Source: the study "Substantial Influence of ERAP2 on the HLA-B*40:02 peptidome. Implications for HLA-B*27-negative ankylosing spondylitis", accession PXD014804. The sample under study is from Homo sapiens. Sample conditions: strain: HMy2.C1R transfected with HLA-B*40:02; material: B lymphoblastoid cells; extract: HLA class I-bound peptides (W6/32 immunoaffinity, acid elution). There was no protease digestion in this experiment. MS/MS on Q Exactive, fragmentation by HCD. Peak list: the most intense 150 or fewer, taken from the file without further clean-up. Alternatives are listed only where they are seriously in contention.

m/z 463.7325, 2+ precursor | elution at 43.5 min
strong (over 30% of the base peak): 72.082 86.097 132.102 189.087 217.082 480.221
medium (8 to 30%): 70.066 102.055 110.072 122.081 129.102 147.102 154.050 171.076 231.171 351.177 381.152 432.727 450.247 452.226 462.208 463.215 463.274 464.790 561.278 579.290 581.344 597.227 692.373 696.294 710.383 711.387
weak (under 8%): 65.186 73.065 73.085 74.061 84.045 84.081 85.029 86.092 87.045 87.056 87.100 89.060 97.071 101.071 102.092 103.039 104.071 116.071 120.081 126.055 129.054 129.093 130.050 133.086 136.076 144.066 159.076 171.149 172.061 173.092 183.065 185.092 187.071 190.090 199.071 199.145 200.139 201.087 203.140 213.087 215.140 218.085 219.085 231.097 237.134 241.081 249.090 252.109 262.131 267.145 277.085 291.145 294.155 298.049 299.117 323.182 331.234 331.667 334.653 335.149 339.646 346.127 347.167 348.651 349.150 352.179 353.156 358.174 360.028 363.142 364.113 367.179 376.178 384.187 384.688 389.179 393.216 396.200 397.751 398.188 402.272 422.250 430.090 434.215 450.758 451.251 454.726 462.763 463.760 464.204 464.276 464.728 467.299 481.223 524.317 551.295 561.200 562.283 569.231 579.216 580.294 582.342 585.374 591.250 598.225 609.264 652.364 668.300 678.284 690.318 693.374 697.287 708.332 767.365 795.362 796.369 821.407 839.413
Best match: SEEGGHVVL - 98%
Theoretical neutral mass: 925.4505 Da | Explained intensity: 53% | Protein's organism: Homo sapiens | Neutral mass: 925.450 Da | Residues whose order the peaks leave open: S1-E2
Matched peaks:
- imm(V), 72.082
- imm(V)+i, 73.085
- imm(E-H2O), 84.045
- imm(L/I), 86.097
- imm(L/I)+i, 87.100
- imm(E), 102.055
- imm(H), 110.072
- y1, 132.102
- int. EG-CO, 159.076
- int. VV-CO, 171.149
- int. EG, 187.071
- a2, 189.087
- a2+i, 190.090
- b2-H2O, 199.071
- int. VV, 199.145
- b2, 217.082
- b2+i, 218.085
- y2, 231.171
- int. HV, 237.134
- int. GGH, 252.109
- int. GHV, 294.155
- b6^2, 299.117
- b7-H2O^2, 339.646
- b3, 346.127
- b7^2, 348.651
- b7^2+i, 349.150
- int. GGHV, 351.177
- int. GGHV+i, 352.179
- int. EGGH, 381.152
- b8-H2O^2, 389.179
- b8^2, 398.188
- precursor-H2O^2, 454.726
- y4, 467.299
- y5, 524.317
- a6, 569.231
- b6-H2O, 579.216
- y6, 581.344
- y6+i, 582.342
- b6, 597.227
- b6+i, 598.225
- a7, 668.300
- b7-H2O, 678.284
- y7-H2O, 692.373
- y7-H2O+i, 693.374
- b7, 696.294
- y7, 710.383
- y7+i, 711.387
- a8, 767.365
- b8, 795.362
- b8+i, 796.369
- y8-H2O, 821.407